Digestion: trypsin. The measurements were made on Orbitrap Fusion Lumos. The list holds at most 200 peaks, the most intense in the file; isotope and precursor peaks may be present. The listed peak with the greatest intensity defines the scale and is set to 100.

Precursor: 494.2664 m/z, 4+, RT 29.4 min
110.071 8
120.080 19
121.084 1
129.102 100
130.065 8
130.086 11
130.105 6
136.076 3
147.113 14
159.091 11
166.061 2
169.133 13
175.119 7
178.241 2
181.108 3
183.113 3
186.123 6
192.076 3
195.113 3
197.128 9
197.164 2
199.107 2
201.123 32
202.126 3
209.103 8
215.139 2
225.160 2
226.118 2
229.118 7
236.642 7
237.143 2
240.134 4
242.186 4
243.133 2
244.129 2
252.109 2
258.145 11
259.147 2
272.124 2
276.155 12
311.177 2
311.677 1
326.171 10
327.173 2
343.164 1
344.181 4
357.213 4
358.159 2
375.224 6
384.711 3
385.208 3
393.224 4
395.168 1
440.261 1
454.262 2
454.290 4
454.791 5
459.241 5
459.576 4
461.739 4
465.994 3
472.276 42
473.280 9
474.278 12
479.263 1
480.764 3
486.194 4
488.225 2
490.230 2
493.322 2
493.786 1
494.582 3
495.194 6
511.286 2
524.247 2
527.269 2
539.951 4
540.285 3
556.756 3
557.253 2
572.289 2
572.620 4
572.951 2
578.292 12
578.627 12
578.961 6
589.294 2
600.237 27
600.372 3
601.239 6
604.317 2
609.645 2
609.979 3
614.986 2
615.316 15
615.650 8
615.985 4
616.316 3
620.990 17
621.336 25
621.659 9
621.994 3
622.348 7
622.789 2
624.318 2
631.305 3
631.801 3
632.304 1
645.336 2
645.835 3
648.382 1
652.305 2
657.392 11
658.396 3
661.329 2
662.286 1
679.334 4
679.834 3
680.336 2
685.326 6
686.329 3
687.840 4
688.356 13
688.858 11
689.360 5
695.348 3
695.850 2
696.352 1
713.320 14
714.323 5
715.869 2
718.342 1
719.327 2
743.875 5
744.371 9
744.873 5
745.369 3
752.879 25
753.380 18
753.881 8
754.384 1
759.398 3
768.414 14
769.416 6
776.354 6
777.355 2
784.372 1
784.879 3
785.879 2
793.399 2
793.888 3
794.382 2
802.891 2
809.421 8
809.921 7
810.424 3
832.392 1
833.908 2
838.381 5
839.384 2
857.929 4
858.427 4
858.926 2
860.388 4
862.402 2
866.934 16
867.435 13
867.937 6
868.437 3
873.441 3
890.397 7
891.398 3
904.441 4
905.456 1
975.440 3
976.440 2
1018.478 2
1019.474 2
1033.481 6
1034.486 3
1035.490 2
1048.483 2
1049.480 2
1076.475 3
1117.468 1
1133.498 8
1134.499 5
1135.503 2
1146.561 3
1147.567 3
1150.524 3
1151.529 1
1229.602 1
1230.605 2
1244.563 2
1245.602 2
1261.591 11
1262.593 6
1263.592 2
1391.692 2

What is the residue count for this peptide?
Number of residues: 16.

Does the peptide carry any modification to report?
The answer is no.

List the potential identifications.
- LKDLEFRDNWGKPVEK, 99%

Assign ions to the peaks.
m/z 147.113: y1
m/z 276.155: y2
m/z 375.224: y3
m/z 472.276: y4
m/z 236.642: y4++
m/z 600.372: y5
m/z 657.392: y6
m/z 479.263: y8++
m/z 688.356: y11++
m/z 459.241: y11+++
m/z 752.879: y12++
m/z 809.421: y13++
m/z 539.951: y13+++
m/z 866.934: y14++
m/z 578.292: y14+++
m/z 620.990: y15+++
m/z 465.994: y15++++
m/z 242.186: b2
m/z 357.213: b3
m/z 687.840: b11++
m/z 129.102: y1-H2O
m/z 130.086: y1-NH3
m/z 258.145: y2-H2O
m/z 454.262: y4-H2O
m/z 743.875: y12-H2O++
m/z 744.371: y12-NH3++
m/z 857.929: y14-H2O++
m/z 225.160: b2-NH3
m/z 679.334: b11-NH3++
m/z 326.171: internal-PVE
m/z 358.159: internal-DLE
m/z 120.080: imm. F
m/z 159.091: imm. W
m/z 121.084: imm. F isotope
m/z 130.105: y1-H2O isotope
m/z 237.143: y4++ isotope
m/z 259.147: y2-H2O isotope
m/z 327.173: internal-PVE isotope
m/z 459.576: y11+++ isotope
m/z 473.280: y4 isotope
m/z 540.285: y13+++ isotope
m/z 578.627: y14+++ isotope
m/z 578.961: y14+++ 2nd isotope
m/z 658.396: y6 isotope
m/z 679.834: b11-NH3++ isotope
m/z 680.336: b11-NH3++ 2nd isotope
m/z 688.858: y11++ isotope
m/z 689.360: y11++ 2nd isotope
m/z 744.873: y12-NH3++ isotope
m/z 745.369: y12-NH3++ 2nd isotope
m/z 753.380: y12++ isotope
m/z 753.881: y12++ 2nd isotope
m/z 754.384: y12++ 3rd isotope
m/z 809.921: y13++ isotope
m/z 810.424: y13++ 2nd isotope
m/z 858.427: y14-H2O++ isotope
m/z 858.926: y14-H2O++ 2nd isotope
m/z 867.435: y14++ isotope
m/z 867.937: y14++ 2nd isotope
m/z 868.437: y14++ 3rd isotope